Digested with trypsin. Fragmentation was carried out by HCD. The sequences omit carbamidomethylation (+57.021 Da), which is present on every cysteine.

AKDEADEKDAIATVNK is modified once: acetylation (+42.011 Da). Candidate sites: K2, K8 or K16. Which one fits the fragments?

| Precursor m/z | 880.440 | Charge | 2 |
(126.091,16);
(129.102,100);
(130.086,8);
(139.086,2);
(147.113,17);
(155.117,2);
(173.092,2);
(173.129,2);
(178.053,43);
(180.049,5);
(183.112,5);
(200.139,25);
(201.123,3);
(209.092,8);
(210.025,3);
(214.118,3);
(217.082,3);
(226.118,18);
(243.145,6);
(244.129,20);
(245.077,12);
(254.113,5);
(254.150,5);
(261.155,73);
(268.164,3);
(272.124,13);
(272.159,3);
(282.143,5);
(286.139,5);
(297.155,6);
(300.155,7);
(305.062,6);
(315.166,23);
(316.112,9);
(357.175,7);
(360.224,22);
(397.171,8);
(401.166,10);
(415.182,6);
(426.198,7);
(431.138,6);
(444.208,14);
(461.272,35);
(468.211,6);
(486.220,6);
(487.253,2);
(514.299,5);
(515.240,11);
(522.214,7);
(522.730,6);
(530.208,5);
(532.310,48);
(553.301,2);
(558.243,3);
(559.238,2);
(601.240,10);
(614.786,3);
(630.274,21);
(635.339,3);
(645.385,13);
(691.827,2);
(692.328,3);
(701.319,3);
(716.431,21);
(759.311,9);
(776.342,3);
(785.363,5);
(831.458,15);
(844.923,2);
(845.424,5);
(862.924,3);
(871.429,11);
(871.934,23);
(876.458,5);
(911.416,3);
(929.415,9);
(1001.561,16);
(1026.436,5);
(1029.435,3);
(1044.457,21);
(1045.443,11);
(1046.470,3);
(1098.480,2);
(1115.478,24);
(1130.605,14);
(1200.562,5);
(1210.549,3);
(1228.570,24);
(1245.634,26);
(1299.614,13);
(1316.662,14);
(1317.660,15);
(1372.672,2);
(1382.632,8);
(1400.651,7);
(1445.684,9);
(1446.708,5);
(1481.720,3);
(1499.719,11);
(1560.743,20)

The site of modification is K8; the peptide is AKDEADEK[+42.0106]DAIATVNK. For b2+ at 200.139, b3+ at 315.166 and y11+ at 1245.634, K8 gives a match and placement on K2 gives none. Supporting ion data: y2+ at 261.155, y4+ at 461.272 and y5+ at 532.310. Fit: K8, not K16.

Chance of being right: 90%
What each peak is: y1+ 147.113; y2+ 261.155; y3+ 360.224; y4+ 461.272; y5+ 532.310; y6+ 645.385; y7+ 716.431; y8+ 831.458; y9+ 1001.561; y10+ 1130.605; y11+ 1245.634; y12+ 1316.662; y14+ 1560.743; y15++ 844.923; b2+ 200.139; b3+ 315.166; b4+ 444.208; b5+ 515.240; b6+ 630.274; b7+ 759.311; b8+ 929.415; b9+ 1044.457; b9++ 522.730; b10+ 1115.478; b10++ 558.243; b11+ 1228.570; b11++ 614.786; b12+ 1299.614; b13+ 1400.651; b14+ 1499.719; y1-H2O+ 129.102; y1-NH3+ 130.086; y2-H2O+ 243.145; y2-NH3+ 244.129; y5-H2O+ 514.299; b2-NH3+ 183.112; b3-H2O+ 297.155; b4-H2O+ 426.198; b8-H2O+ 911.416; b9-H2O+ 1026.436; b11-H2O+ 1210.549; b13-H2O+ 1382.632; b13-H2O++ 691.827; b13-NH3++ 692.328; b14-H2O+ 1481.720; a5+ 487.253; parent-H2O++ 871.429; parent-NH3++ 871.934; int. AT 173.092; int. TV-CO 173.129; int. TV 201.123; int. VN 214.118; int. DE-CO 217.082; int. DE 245.077; int. ATV-H2O 254.150; int. ATV 272.159; int. EK[+42.0106]-H2O 282.143; int. K[+42.0106]D 286.139; int. EK[+42.0106] 300.155; int. DEA 316.112; int. K[+42.0106]DA 357.175; int. DEK[+42.0106]-H2O 397.171; int. DEK[+42.0106] 415.182; int. DEAD 431.138; int. ADEK[+42.0106] 486.220; int. DEK[+42.0106]D 530.208; imm(K(ac)-NH3) 126.091; y12+ isotope 1317.660